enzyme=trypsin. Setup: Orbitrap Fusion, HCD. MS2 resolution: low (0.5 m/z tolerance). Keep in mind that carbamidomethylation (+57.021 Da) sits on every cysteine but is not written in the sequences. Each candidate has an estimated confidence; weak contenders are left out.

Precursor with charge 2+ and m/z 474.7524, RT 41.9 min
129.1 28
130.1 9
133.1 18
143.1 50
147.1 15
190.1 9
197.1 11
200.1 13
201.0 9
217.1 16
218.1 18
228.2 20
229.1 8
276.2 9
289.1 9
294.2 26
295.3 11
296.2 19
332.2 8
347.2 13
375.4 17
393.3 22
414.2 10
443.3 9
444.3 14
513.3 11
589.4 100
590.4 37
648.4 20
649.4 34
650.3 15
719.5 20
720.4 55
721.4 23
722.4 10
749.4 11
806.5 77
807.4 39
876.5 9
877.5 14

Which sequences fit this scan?
AAGCPVVFK
Match confidence: 99%

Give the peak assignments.
147.1 y1 | 294.2 y2 | 393.3 y3 | 589.4 y5 | 749.4 y6 | 806.5 y7 | 877.5 y8 | 143.1 b2 | 200.1 b3 | 129.1 y1-18 | 276.2 y2-18 | 375.4 y6^2+ or y3-18 | 590.4 y5 M+1 | 807.4 y7 M+1

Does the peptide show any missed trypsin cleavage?
None were missed.

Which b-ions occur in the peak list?
b2 and b3.